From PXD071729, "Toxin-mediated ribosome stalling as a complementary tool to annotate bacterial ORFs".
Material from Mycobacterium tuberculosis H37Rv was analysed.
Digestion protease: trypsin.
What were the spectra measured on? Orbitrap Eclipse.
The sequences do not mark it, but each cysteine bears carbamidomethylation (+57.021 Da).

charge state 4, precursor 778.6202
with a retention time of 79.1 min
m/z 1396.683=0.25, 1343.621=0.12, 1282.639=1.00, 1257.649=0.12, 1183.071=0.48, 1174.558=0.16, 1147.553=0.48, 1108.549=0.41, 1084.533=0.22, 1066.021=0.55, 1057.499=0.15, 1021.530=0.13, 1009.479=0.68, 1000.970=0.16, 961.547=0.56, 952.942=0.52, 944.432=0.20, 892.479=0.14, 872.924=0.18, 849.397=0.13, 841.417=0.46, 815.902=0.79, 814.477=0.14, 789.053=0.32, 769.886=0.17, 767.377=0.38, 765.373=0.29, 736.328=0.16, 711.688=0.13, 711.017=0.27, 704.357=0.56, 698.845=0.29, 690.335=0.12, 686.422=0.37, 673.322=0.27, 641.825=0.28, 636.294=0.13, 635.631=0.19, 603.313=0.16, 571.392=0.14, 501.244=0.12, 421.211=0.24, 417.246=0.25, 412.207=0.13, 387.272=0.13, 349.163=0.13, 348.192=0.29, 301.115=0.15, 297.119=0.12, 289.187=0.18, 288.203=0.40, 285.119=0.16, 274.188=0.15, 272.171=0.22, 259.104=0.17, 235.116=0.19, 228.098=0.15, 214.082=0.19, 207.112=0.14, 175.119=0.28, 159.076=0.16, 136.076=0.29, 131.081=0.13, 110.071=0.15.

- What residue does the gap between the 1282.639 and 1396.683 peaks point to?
  Peak-to-peak difference 114.044; matches asparagine (N), residue mass 114.043.

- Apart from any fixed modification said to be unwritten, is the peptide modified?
  No modification to report.

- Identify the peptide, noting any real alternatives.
  ASSGSSGNVAYLLCNPHNPTGSVHTADELR (almost certain, 99%)

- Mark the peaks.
  imm H: 110.071
a2: 131.081
imm Y: 136.076
b2: 159.076
y1: 175.119
b3-H2O: 228.098
internal SGN: 259.104
b4-H2O: 285.119
y2: 288.203
internal AYL: 348.192
internal NPH: 349.163
y7-H2O^2: 412.207
y3: 417.246
y7^2: 421.211
y5: 603.313
y17^3: 635.631
y12^2: 641.825
y18^3: 673.322
y13-NH3^2: 690.335
y13^2: 698.845
y6: 704.357
y19^3: 711.017
y20^3: 765.373
y14^2: 767.377
y21^3: 789.053
y15^2: 815.902
y7: 841.417
b17-H2O^2: 849.397
y16^2: 872.924
y17-NH3^2: 944.432
y17^2: 952.942
y18-NH3^2: 1000.970
y18^2: 1009.479
y19-NH3^2: 1057.499
y19^2: 1066.021
y10: 1084.533
y20^2: 1147.553
y21-NH3^2: 1174.558
y21^2: 1183.071
y12: 1282.639
y13: 1396.683

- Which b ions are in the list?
  b2.